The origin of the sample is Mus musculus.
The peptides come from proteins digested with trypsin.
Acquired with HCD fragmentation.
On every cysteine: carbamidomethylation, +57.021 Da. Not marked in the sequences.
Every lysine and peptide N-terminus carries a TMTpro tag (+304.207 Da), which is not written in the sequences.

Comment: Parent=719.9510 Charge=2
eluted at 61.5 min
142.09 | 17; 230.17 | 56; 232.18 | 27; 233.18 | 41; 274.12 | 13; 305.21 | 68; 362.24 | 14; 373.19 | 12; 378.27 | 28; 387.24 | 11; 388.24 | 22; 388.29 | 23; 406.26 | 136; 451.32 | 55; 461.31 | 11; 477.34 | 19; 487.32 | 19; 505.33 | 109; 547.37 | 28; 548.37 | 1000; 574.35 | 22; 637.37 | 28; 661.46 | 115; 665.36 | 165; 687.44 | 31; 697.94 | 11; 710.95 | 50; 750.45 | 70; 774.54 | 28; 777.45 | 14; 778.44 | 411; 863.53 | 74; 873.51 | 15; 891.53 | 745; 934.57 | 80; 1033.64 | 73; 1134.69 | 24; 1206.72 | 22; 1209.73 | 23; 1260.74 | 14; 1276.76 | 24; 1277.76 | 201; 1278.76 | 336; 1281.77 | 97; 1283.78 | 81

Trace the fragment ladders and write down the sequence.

The precursor ion (m/z 719.9510, charge 2+) has a neutral mass of 1437.887 Da.

y series | from C-terminus | start H2O + H+ (19.018):
y1 451.32: +432.30 = K(+304.21)
y2 548.37: +97.05 = P
y3 661.46: +113.09 = L/I
y4 774.54: +113.08 = L/I
y5 934.57: +160.03 = C(+57.02)
y6 1033.64: +99.07 = V
From: last y ion; to: whole peptide (MH+); difference: 405.25 = T with the terminal +304.21

Stepping through the b ions from the N-terminus, beginning from a proton (1.007):
b1 406.26: +405.25 = T with the terminal +304.21
b2 505.33: +99.07 = V
b3 665.36: +160.03 = C(+57.02)
b4 778.44: +113.08 = L/I
b5 891.53: +113.09 = L/I
From the final b ion to the whole peptide (MH+ minus water): 529.35 = a gap that may be K(+304.21) + P (this step gives no order)

It matches TVCLIPK, which is 1437.887 Da by calculation. These steps cannot tell L from I.

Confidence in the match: 99%
Fragment annotation:
| m/z | ion |
|---|---|
| 548.37 | y2 |
| 891.53 | b5 |
| 778.44 | b4 |
| 665.36 | b3 |
| 406.26 | b1 |
| 661.46 | y3 |
| 505.33 | b2 |
| 934.57 | y5 |
| 863.53 | a5 |
| 1033.64 | y6 |
| 750.45 | a4 |
| 305.21 | tag ion |
| 451.32 | y1 |
| 710.95 | p-H2O²⁺ |
| 774.54 | y4 |
| 637.37 | a3 |
| 378.27 | a1 |
| 477.34 | a2 |
| 487.32 | b2-H2O |
| 873.51 | b5-H2O |
| 274.12 | internal CL |
| 373.19 | internal VCL |